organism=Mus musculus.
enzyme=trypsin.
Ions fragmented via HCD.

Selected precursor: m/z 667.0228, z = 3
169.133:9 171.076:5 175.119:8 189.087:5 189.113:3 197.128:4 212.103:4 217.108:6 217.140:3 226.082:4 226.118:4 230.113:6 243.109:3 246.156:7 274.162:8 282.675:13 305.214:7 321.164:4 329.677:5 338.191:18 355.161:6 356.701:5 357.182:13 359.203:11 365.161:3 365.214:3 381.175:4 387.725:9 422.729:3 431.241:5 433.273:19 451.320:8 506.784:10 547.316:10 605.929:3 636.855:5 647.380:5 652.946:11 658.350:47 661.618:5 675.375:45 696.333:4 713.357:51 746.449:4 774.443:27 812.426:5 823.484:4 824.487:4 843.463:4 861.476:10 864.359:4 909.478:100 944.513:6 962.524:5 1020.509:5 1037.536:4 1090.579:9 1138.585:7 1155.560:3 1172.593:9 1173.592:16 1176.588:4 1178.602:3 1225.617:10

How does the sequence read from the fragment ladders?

Neutral mass 1998.047 Da (precursor m/z 667.0228, 3+).

y ladder, read from the C-terminal end, beginning with water plus a proton (19.018):
y1 175.119: +156.101 = R
y3 359.203: +184.084 = tentatively P + S, order unknown
y(n) 713.357: +354.154 = an unassigned stretch
y(n) 812.426: +99.069 = V
y(n) 909.478: +97.052 = P
y(n) 1037.536: +128.058 = Q
y(n) 1138.585: +101.049 = T
y(n) 1225.617: +87.032 = S
Difference between MH+ and the last y ion: 773.44 = an unassigned stretch

The b ions, taken from the N-terminus, build up from a proton (1.007):
b1 433.273: +432.266 = Q with the terminal +304.21
b2 547.316: +114.043 = N
b3 675.375: +128.059 = Q
b4 774.443: +99.068 = V
b5 861.476: +87.033 = S
b6 962.524: +101.048 = T
b7 1090.579: +128.055 = Q

These singly charged ions give only part of the sequence: (+304.21)-QNQVSTQPV[gap 354.154][gap 184.084]R.

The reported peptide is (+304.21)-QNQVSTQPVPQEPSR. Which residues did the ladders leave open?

The gap of 354.154 is PQE, calculated 354.154.
The gap of 184.084 is PS, calculated 184.085.
Peptide mass: 1998.046 Da (calculated).

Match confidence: very strong
Assigned peaks:
175.119: y1
359.203: y3
713.357: y6
357.182: y6²⁺
812.426: y7
909.478: y8
1037.536: y9
1138.585: y10
1225.617: y11
433.273: b1
547.316: b2
675.375: b3
774.443: b4
861.476: b5
962.524: b6
1090.579: b7
696.333: y6-NH3
1020.509: y9-NH3
658.350: b3-NH3
843.463: b5-H2O
944.513: b6-H2O
647.380: a3
746.449: a4
169.133: internal PV-CO
171.076: internal ST-H2O
189.087: internal ST
197.128: internal PV
212.103: internal TQ-H2O
226.118: internal QP
230.113: internal TQ
243.109: internal NQ
355.161: internal PQE
305.214: intact tag